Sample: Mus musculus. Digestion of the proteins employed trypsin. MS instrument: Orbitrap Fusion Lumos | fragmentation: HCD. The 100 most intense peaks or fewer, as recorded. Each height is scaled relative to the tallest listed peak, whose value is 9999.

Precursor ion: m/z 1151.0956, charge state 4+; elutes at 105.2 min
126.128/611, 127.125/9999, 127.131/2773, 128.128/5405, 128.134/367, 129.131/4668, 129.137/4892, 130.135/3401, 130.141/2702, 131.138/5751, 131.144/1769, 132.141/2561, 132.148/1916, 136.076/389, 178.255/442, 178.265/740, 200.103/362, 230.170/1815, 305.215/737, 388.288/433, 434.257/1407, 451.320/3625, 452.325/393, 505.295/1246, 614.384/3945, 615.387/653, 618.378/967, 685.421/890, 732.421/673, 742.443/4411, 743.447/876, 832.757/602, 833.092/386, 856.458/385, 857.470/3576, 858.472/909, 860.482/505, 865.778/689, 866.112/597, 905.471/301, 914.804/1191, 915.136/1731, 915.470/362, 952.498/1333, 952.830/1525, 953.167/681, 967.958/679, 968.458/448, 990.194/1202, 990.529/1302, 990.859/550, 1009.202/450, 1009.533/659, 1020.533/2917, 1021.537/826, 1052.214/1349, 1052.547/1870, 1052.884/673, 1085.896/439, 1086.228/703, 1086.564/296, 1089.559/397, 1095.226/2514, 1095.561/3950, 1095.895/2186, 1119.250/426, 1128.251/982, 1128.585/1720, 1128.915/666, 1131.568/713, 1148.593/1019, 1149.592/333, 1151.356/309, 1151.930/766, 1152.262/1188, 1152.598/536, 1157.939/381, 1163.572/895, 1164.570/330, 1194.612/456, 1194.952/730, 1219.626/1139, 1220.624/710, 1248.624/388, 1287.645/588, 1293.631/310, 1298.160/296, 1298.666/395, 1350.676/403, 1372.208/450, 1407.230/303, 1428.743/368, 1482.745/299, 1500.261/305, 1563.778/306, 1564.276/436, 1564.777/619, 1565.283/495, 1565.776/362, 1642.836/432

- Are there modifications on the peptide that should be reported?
  Yes, it is modified: a TMTpro tag on the N-terminus, a TMTpro tag on K16 and a TMTpro tag on K32.

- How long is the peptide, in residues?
  The peptide has 32 residues.

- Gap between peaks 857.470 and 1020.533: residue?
  Gap: 163.063 | Match: tyrosine (Y) | Residue mass: 163.063

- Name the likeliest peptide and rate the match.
  1. [TMTpro]-EAINQGMDEELERDEK[TMTpro]VFLLGEEVAQYDGAYK[TMTpro] (99%)

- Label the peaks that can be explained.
  y1: 451.320
y2: 614.384
y3: 685.421
y4: 742.443
y5: 857.470
y6: 1020.533
y7: 1148.593
y8: 1219.626
b1: 434.257
b2: 505.295
b3: 618.378
b4: 732.421
b5: 860.482
b8: 1163.572
b14^2+: 967.958
b16^2+: 1248.624
b16^3+: 832.757
b17^2+: 1298.160
b17^3+: 865.778
b18^3+: 914.804
b19^3+: 952.498
b20^3+: 990.194
b21^3+: 1009.202
b22^3+: 1052.214
b23^3+: 1095.226
b24^3+: 1128.251
b26^3+: 1194.612
y7-17: 1131.568
internal-AQ: 200.103
Y immonium: 136.076
intact tag: 305.215
tag reporter: 126.128
tag reporter: 127.125
tag reporter: 127.131
tag reporter: 128.128
tag reporter: 128.134
tag reporter: 129.131
tag reporter: 129.137
tag reporter: 130.135
tag reporter: 130.141
tag reporter: 131.138
tag reporter: 131.144
tag reporter: 132.141
tag reporter: 132.148
y1 13C: 452.325
y2 13C: 615.387
y4 13C: 743.447
b16^3+ 13C: 833.092
y5 13C: 858.472
b17^3+ 13C: 866.112
b18^3+ 13C: 915.136
b18^3+ 13C2: 915.470
b19^3+ 13C: 952.830
b19^3+ 13C2: 953.167
b14^2+ 13C: 968.458
b20^3+ 13C: 990.529
b20^3+ 13C2: 990.859
b21^3+ 13C: 1009.533
y6 13C: 1021.537
b22^3+ 13C: 1052.547
b22^3+ 13C2: 1052.884
b23^3+ 13C: 1095.561
b23^3+ 13C2: 1095.895
b24^3+ 13C: 1128.585
b24^3+ 13C2: 1128.915
y7 13C: 1149.592
b8 13C: 1164.570
b26^3+ 13C: 1194.952
y8 13C: 1220.624
b17^2+ 13C: 1298.666

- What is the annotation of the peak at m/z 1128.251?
  The ion at m/z 1128.251 is b24^3+, corresponding to the first 24 residues (EAINQGMDEELERDEKVFLLGEEV), charge 3+.

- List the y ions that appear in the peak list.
  y1, y2, y3, y4, y5, y6, y7 and y8.

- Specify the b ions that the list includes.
  b1, b2, b3, b4, b5, b8, b14, b16, b17, b18, b19, b20, b21, b22, b23, b24 and b26.

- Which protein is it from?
  Pyruvate dehydrogenase E1 component subunit beta, mitochondrial (Pdhb, Q9D051), residues 37 to 68.